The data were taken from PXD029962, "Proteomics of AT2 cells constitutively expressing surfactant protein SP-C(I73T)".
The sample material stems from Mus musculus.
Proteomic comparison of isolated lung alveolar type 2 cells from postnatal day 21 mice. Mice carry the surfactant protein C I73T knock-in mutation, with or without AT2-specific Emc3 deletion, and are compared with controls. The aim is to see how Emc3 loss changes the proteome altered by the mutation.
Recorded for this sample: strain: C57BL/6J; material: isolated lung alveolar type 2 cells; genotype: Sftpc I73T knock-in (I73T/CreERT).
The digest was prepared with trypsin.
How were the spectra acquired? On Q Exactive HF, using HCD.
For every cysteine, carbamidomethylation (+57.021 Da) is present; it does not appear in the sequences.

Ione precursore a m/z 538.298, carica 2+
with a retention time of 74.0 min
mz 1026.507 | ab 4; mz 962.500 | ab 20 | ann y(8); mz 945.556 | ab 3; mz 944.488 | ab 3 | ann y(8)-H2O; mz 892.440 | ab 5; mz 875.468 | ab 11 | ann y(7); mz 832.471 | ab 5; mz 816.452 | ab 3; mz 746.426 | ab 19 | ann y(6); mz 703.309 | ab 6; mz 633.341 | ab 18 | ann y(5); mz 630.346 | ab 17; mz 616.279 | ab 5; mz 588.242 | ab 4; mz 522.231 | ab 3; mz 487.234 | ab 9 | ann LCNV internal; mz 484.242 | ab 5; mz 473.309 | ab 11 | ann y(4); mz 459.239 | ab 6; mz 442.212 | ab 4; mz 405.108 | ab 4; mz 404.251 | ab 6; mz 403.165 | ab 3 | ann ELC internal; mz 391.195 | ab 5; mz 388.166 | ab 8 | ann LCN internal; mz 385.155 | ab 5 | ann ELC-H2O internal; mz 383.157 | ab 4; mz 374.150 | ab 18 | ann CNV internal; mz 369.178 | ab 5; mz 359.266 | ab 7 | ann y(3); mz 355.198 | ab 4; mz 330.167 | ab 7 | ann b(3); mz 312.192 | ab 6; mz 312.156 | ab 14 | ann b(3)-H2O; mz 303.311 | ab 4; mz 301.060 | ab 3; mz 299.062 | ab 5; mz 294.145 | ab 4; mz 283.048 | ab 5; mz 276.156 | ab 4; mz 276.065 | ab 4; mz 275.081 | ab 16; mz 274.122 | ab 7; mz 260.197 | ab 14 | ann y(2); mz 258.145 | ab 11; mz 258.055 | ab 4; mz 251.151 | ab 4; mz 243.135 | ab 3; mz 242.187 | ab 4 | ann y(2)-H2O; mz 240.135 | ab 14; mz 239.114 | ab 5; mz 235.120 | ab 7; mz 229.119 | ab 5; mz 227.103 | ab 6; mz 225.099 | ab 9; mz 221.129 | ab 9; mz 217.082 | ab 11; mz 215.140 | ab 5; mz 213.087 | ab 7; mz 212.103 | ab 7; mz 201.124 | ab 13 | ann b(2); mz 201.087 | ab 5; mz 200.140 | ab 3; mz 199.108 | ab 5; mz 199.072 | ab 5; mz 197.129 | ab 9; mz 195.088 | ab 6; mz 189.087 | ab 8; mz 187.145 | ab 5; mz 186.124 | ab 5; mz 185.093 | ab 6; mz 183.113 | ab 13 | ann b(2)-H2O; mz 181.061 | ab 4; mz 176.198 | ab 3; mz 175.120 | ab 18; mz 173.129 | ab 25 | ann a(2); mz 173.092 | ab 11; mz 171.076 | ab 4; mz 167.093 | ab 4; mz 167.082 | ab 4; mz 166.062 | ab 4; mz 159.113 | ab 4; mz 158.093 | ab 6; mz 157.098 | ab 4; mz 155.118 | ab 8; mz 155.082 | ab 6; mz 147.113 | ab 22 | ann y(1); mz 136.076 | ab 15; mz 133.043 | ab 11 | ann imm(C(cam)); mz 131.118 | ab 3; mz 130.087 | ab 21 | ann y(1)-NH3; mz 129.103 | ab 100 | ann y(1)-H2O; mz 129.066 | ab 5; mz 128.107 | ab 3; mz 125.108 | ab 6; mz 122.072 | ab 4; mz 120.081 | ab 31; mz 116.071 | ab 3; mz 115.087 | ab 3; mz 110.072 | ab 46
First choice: LSELCNVLK, high, 99%
Mods: only the fixed ones | Explained intensity: 42% | Bonds covered: 8 of 8 | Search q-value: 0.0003 | From protein: Importin-4 (Ipo4, Q8VI75) | Protein's organism: Mus musculus | Measured neutral mass: 1074.581 Da | Residues whose order the peaks leave open: none